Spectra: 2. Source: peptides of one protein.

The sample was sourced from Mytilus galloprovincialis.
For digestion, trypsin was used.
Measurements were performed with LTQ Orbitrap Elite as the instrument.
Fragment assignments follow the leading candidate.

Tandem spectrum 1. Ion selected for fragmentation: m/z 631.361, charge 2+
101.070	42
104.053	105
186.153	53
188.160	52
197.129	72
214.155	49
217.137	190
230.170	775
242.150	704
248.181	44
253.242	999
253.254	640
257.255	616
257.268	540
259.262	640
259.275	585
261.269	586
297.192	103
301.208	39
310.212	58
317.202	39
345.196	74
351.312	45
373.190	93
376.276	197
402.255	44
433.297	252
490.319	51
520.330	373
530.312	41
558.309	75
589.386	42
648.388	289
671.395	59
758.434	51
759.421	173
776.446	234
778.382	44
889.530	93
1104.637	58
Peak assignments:
376.276,y1 +K[+229.1629]
433.297,y2 +G
520.330,y3 +S
648.388,y4 +Q
776.446,y5 +Q
889.530,y6 +I
242.150,b3 +AGL
373.190,b4 +M
758.434,y5-18
759.421,y5-17
101.070,a2
214.155,a3
345.196,a4
104.053,immonium M
230.170,tag ion
Top candidate: AGLMIQQSGK[+229.1629], 99%

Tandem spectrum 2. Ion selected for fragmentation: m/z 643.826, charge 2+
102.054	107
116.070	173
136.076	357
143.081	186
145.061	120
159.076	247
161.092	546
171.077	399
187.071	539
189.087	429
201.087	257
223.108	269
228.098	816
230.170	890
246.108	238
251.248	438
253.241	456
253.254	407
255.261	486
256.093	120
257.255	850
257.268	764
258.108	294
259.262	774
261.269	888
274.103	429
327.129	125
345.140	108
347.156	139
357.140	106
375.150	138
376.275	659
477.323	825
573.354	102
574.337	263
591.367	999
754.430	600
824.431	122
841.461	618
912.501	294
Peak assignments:
376.275,y1 +K[+229.1629]
477.323,y2 +T
591.367,y3 +N
754.430,y4 +Y
841.461,y5 +S
912.501,y6 +A
189.087,b2 +TS
246.108,b3 +G
375.150,b4 +E
573.354,y3-18
574.337,y3-17
824.431,y5-17
171.077,b2-18
228.098,b3-18
357.140,b4-18
161.092,a2
347.156,a4
145.061,internal SG
159.076,internal AS
187.071,internal GE
201.087,internal EA
256.093,internal SGE-18
258.108,internal GEA
274.103,internal SGE
345.140,internal SGEA
102.054,immonium E
136.076,immonium Y
230.170,tag ion
Top candidate: TSGEASYNTK[+229.1629], 99%

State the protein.
Vitellinogen open beta-sheet domain-containing protein (MGAL_10B011716, A0A8B6HL13).